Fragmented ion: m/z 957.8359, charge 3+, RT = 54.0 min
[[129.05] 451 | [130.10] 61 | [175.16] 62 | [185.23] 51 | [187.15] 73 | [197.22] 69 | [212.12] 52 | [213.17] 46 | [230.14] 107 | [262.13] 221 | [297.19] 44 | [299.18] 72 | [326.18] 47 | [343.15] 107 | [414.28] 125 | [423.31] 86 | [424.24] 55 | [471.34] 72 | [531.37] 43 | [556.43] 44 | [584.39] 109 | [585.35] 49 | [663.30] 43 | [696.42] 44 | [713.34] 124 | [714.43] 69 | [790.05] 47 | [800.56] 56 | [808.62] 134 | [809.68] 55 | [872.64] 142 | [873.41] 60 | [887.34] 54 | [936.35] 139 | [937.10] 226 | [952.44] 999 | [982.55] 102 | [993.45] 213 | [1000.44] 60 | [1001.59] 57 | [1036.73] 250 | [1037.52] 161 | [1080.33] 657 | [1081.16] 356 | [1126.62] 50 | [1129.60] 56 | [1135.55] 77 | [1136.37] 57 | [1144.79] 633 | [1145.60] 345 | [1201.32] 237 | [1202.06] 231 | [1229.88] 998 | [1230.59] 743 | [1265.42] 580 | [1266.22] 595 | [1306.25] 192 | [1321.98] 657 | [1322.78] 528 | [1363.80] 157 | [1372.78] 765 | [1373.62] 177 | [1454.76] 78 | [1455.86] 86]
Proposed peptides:
1) KTLAGLESSIQQGQQQLSELRANESR (50%)
2) KTIAGLESSIQQGQQQLSELRANESR (50%)
The I/L forms fit the peaks equally well.
Observed mass: 2870.486 Da
Annotation under the best match:
175.16  y1 +R
262.13  y2 +S
423.31  y7++
531.37  y9++ +SE
808.62  y14++
872.64  y15++ +Q
936.35  y16++ +Q
993.45  y17++ +I
1036.73  y18++ +S
1080.33  y19++ +S
1144.79  y20++ +E
1201.32  y21++ +L
1229.88  y22++ +G
1265.42  y23++ +A
1321.98  y24++ +L
230.14  b2 +KT
343.15  b3 +L
414.28  b4 +A
471.34  b5 +G
584.39  b6 +L
713.34  b7 +E
800.56  b8 +S
887.34  b9 +S
1000.44  b10 +I
1135.55  y20-H2O++
212.12  b2-H2O
326.18  b3-NH3
696.42  b7-NH3
982.55  b10-H2O
585.35  b6 iso1

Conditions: The proteins had been digested by trypsin. Instrument used: Orbitrap Fusion. Fragmentation used: HCD. MS2 resolution: low (0.5 m/z tolerance).